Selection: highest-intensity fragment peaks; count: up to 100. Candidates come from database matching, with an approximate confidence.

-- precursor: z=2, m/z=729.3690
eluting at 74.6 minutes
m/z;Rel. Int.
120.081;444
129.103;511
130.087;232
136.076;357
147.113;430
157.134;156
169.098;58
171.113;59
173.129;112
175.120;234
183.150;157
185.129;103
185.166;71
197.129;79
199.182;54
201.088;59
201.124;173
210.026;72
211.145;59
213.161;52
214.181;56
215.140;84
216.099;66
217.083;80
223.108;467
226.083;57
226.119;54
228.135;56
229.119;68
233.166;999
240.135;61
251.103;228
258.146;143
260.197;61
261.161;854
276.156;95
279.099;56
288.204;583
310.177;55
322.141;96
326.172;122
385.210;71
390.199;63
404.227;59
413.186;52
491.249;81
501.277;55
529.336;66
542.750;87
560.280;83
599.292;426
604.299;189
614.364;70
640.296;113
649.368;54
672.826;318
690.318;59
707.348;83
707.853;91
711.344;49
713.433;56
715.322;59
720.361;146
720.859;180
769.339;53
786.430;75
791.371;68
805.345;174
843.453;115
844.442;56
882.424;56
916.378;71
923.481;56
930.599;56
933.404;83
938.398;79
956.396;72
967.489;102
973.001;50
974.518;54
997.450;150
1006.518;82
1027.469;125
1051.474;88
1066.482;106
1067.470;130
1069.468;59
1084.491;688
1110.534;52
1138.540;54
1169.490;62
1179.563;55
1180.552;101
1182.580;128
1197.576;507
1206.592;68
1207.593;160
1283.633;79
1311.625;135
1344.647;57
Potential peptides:
- LFIGGLNTETNEK with a sodium ion in place of a proton (+21.982 Da); the site is not settled	90%
Annotated peaks:
  120.08 Imm-F
  129.10 y1-H2O
  130.09 y1-NH3
  147.11 y1
  171.11 internal IG
  216.10 internal NT
  228.14 internal LN
  233.17 a2
  258.15 y2-H2O
  261.16 b2
  276.16 y2
  390.20 y3
  491.25 y4
  542.75 y10++
  599.29 y11++
  672.83 y12++
  720.36 p-H2O++
  720.86 p-NH3++
  967.49 b9
  1027.47 y9
  1066.48 y10-H2O
  1067.47 y10-NH3
  1084.49 y10
  1179.56 y11-H2O
  1180.55 y11-NH3
  1182.58 b11
  1197.58 y11
  1283.63 a12
  1311.63 b12
  1344.65 y12

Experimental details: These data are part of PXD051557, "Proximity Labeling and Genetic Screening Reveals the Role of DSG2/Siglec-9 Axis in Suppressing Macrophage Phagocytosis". Origin (species): Homo sapiens. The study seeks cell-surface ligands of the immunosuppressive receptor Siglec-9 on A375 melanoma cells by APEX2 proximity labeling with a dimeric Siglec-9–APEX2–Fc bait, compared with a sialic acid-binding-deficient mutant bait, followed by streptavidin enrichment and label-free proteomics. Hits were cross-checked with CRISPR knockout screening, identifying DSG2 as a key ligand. Recorded for this sample: strain: A375 melanoma cell line; material: cells; extract: streptavidin enrichment of biotinylated proteins. The digesting enzyme was trypsin. Instrument used: Q Exactive. Fragmentation used: HCD.